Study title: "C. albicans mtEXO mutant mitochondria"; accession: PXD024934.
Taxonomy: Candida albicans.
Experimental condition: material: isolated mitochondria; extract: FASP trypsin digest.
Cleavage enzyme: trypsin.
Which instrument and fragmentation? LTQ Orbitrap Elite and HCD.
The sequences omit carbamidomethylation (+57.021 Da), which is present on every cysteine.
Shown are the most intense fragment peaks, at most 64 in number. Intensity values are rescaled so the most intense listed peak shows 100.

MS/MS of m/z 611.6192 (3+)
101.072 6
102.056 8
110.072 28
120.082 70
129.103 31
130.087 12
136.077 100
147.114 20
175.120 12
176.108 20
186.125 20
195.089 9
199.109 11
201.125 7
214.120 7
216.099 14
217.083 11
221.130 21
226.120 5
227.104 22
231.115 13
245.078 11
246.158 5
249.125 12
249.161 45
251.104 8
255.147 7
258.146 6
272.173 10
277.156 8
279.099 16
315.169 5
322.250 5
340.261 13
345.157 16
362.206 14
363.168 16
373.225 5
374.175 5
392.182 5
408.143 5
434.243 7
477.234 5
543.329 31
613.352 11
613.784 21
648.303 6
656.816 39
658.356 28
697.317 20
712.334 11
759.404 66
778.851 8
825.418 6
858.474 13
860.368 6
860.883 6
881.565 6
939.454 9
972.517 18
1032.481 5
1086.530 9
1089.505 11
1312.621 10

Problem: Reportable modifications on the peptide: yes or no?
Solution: No reportable modification.

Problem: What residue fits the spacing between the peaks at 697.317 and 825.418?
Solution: The spacing comes out at 128.101. That corresponds to lysine (K), residue mass 128.095.

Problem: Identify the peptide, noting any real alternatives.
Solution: IYDEPEFNKGYDSQK (almost certain)

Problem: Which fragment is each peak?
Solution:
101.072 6 imm(Q)
102.056 8 imm(E)
110.072 28 unassigned
120.082 70 imm(F)
129.103 31 y1-H2O
130.087 12 y1-NH3
136.077 100 imm(Y)
147.114 20 y1
175.120 12 unassigned
176.108 20 unassigned
186.125 20 internal KG
195.089 9 unassigned
199.109 11 internal EP-CO
201.125 7 unassigned
214.120 7 unassigned
216.099 14 internal SQ
217.083 11 internal DE-CO
221.130 21 unassigned
226.120 5 unassigned
227.104 22 internal EP
231.115 13 unassigned
245.078 11 internal DE
246.158 5 unassigned
249.125 12 unassigned
249.161 45 a2
251.104 8 internal YD-CO
255.147 7 unassigned
258.146 6 y2-NH3
272.173 10 unassigned
277.156 8 b2
279.099 16 internal YD
315.169 5 unassigned
322.250 5 unassigned
340.261 13 unassigned
345.157 16 unassigned
362.206 14 y3
363.168 16 unassigned
373.225 5 unassigned
374.175 5 b3-H2O
392.182 5 b3
408.143 5 internal YDE
434.243 7 unassigned
477.234 5 y4
543.329 31 unassigned
613.352 11 unassigned
613.784 21 unassigned
648.303 6 y11-NH3++
656.816 39 y11++
658.356 28 unassigned
697.317 20 y6
712.334 11 y12-H2O++
759.404 66 unassigned
778.851 8 y13++
825.418 6 y7
858.474 13 unassigned
860.368 6 unassigned
860.883 6 unassigned
881.565 6 unassigned
939.454 9 y8
972.517 18 unassigned
1032.481 5 unassigned
1086.530 9 y9
1089.505 11 unassigned
1312.621 10 y11

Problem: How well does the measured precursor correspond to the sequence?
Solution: The m/z calculates to 611.6161, so the error is +5.1 ppm.

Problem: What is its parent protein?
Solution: Heat shock protein 60, mitochondrial (HSP60, O74261), residues 488 to 502.

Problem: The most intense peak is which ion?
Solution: At m/z 136.077: imm(Y), corresponding to the immonium ion of tyrosine.

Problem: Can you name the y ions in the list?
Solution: y1, y3, y4, y6, y7, y8, y9, y11 and y13.